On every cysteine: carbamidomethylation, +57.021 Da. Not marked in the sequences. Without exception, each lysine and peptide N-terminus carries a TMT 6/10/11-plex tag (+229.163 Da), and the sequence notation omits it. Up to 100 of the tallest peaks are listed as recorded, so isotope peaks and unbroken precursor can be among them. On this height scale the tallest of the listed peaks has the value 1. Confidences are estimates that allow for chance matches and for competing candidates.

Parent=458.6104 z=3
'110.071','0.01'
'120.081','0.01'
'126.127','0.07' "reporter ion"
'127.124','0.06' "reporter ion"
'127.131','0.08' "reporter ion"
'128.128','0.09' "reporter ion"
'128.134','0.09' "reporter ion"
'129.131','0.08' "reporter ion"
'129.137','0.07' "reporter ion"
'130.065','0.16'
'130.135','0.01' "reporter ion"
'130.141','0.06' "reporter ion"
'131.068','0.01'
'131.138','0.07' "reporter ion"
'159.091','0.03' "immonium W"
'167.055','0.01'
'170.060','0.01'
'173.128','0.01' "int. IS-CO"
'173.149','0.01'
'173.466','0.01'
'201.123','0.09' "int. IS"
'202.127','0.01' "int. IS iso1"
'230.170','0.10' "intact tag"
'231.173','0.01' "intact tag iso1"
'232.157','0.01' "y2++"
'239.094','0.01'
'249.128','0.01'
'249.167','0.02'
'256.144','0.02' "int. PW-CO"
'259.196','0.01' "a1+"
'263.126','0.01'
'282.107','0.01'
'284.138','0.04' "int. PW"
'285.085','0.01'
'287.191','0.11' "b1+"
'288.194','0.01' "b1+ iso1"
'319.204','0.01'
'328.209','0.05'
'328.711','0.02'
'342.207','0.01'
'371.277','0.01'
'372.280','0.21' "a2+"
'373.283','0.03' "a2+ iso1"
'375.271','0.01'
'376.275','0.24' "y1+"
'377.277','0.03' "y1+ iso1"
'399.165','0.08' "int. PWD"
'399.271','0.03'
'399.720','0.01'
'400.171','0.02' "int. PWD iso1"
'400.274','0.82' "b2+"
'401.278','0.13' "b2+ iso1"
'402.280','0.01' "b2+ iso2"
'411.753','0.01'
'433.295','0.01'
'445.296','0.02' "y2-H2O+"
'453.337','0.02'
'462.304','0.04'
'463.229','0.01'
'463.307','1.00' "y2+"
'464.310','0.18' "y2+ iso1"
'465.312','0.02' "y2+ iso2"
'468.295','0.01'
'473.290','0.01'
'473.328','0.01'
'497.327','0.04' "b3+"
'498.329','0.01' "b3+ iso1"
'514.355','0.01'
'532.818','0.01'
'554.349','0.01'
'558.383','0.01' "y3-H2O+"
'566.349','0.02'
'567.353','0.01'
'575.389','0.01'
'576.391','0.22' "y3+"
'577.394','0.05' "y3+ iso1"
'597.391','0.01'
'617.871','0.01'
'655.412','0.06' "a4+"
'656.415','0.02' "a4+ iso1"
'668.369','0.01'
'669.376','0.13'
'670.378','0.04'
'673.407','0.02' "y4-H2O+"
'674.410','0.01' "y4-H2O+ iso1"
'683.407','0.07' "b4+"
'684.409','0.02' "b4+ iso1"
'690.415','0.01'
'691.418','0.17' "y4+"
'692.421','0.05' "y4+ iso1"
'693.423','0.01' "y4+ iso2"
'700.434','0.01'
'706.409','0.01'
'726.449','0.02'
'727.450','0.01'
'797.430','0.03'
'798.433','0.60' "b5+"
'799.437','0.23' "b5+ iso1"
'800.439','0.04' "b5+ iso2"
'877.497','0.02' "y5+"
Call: GLPWDISK [very strong, 99%]
Molecular formula: C59[13C]8H106N12[15N]2O16; Precursor mass error: -1.9 ppm; Backbone bonds with an ion: 7 of 7; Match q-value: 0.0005; Source protein: Fumarylacetoacetase-like C-terminal domain-containing protein (CTHT_0056680, G0SCC0)

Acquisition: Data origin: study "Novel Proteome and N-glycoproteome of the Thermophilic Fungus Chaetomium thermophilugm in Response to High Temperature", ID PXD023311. The material is from Thermochaetoides thermophila. Sample conditions: strain: CGMCC 3.17990; material: mycelium; medium: CCM medium; time: 3 days growth; temperature: 30, 50 and 55 °C mixed in one TMT set; fraction: 16. Cleaved with trypsin. MS/MS on Q Exactive Plus, fragmentation by HCD.